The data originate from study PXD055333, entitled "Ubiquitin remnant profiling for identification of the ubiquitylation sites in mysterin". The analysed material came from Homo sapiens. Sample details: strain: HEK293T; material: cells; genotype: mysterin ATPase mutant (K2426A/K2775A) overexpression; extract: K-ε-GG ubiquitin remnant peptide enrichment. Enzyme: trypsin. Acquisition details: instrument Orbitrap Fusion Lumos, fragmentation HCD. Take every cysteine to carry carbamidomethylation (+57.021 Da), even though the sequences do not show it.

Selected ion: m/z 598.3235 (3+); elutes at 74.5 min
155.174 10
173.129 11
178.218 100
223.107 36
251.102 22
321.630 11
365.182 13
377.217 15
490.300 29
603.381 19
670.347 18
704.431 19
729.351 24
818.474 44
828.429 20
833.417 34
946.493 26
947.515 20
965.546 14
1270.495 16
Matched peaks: 377.217 (y3 +TTR) | 490.300 (y4 +L) | 603.381 (y5 +I) | 704.431 (y6 +T) | 818.474 (y7 +N) | 965.546 (y8 +F) | 729.351 (b6) | 365.182 (b6^2+) | 828.429 (b7 +V) | 947.515 (y8-H2O)
Likeliest peptide: K[+114.0429]GTDVNVFNTILTTR
Conf.: near certain
Other candidates: none in contention
Theoretical neutral mass: 1791.9479 Da | Matched intensity: 43% | Bonds covered: 7 of 14 | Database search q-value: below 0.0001 | Organism: Homo sapiens | Order not fixed by the main ion series: K1-N6, T13-R15